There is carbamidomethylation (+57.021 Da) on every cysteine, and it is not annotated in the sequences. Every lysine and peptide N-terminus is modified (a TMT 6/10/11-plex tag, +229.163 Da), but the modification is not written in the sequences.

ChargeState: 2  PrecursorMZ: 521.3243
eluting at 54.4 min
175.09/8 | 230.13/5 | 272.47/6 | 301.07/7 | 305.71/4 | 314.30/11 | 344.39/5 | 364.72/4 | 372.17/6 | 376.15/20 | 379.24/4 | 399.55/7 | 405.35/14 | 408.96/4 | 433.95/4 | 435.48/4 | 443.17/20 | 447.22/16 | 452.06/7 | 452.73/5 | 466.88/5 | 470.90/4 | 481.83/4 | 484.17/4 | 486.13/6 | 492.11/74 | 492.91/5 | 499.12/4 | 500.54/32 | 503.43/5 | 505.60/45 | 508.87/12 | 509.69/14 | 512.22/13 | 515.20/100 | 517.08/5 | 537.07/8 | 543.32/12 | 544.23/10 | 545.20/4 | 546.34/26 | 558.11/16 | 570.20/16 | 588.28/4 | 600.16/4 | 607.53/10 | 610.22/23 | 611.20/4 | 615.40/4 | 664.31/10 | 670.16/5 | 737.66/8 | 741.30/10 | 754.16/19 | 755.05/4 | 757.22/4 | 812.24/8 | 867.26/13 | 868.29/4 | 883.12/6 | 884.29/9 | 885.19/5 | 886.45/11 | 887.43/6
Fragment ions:
m/z 175.09: y1+
m/z 484.17: y4+
m/z 670.16: y5+
m/z 741.30: y6+
m/z 301.07: b1+
m/z 372.17: b2+
m/z 558.11: b3+
m/z 754.16: b5+
m/z 867.26: b6+
m/z 512.22: precursor-H2O++
m/z 755.05: b5+ M+1
m/z 868.29: b6+ M+1
What it could be:
1. AAWPVLR 90%
Mods: only the fixed ones | Formula: C47[13C]4H81N12[15N]O10 | Monoisotopic mass: 1040.6334 Da | Precursor mass error: +0.6 ppm | Matched intensity: 14% | Source protein: NAC-alpha domain-containing protein 1 (Nacad, Q5SWP3) | Taxon: Mus musculus | Order not shown by the fragments: P4-V5

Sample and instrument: The sample comes from Mus musculus. The digesting enzyme was trypsin. Note that fragmentation was by CID. Fragment masses are of low resolution, good to about 0.5 m/z.